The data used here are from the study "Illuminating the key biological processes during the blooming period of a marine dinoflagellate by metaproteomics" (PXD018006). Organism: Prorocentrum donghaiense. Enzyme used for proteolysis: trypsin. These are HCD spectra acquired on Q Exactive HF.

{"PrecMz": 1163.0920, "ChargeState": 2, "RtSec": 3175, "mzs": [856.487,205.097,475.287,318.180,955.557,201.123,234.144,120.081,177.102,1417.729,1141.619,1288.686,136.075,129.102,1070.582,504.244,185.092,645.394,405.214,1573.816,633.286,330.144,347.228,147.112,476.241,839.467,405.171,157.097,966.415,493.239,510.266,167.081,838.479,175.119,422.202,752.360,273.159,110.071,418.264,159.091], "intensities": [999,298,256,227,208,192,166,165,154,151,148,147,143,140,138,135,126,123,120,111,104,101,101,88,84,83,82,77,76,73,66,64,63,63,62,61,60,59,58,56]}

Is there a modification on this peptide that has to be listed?
No, there is none to report.

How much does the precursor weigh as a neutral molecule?
The value is 2324.169 Da, the product of (m/z − 1.00728) and 2.

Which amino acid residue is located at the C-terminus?
Lysine (K).

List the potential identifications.
GFLSPSYGVEFADVPNGLGALSK
Confidence: 99%

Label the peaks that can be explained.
[(147.112, "y(1)"), (234.144, "y(2)"), (347.228, "y(3)"), (418.264, "y(4)"), (475.287, "y(5)"), (645.394, "y(7)"), (856.487, "y(9)"), (955.557, "y(10)"), (1070.582, "y(11)"), (1141.619, "y(12)"), (1288.686, "y(13)"), (1417.729, "y(14)"), (1573.816, "y(16)"), (205.097, "b(2)"), (318.180, "b(3)"), (405.214, "b(4)"), (752.360, "b(7)"), (129.102, "y(1)-H2O"), (838.479, "y(9)-H2O"), (839.467, "y(9)-NH3"), (177.102, "a(2)"), (157.097, "int. GV"), (167.081, "int. SP-H2O"), (185.092, "int. SP"), (201.123, "int. LS"), (504.244, "int. PSYGV"), (510.266, "int. PNGLGA"), (633.286, "int. PSYGVE"), (120.081, "immonium F"), (136.075, "immonium Y")]

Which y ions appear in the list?
y1, y2, y3, y4, y5, y7, y9, y10, y11, y12, y13, y14 and y16.

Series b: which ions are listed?
b2, b3, b4 and b7.

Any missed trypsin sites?
No, none.

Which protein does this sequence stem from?
Chlorophyll a-chlorophyll c2-peridinin-protein (acpPC, A0A2U8YM03), residues 208 to 230.